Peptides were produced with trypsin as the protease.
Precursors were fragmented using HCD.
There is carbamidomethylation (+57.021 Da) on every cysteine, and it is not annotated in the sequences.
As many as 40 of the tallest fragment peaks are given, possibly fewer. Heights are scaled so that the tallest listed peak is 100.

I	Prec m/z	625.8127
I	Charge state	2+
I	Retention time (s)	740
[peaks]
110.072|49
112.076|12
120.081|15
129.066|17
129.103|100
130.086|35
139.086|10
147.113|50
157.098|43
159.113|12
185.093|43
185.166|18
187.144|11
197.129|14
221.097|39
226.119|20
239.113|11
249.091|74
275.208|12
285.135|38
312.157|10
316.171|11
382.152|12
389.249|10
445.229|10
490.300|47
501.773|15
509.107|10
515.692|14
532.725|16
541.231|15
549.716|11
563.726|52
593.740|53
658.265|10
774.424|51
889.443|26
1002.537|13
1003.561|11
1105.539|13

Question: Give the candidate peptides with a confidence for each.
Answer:
  M(+15.99)TLDFHTNKK: 0.99

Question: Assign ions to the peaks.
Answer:
* 110.072 = immonium H
* 120.081 = immonium F
* 129.103 = y1-H2O
* 130.086 = y1-NH3
* 147.113 = y1
* 185.093 = b2-CH4SO
* 221.097 = a2
* 239.113 = internal-HT
* 249.091 = b2
* 275.208 = y2
* 285.135 = internal-FH
* 389.249 = y3
* 445.229 = y7++
* 490.300 = y4
* 501.773 = y8++
* 774.424 = y6
* 889.443 = y7
* 1002.537 = y8

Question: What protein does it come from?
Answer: Small ribosomal subunit protein eS17z (RPS17A, P49205), residues 24 to 33 (not unique: other genes encoding it, 3).

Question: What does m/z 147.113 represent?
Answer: The ion y1 gives the peak at m/z 147.113; it corresponds to the last residue (K), charge 1+.

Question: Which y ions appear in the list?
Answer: y1, y2, y3, y4, y6, y7 and y8.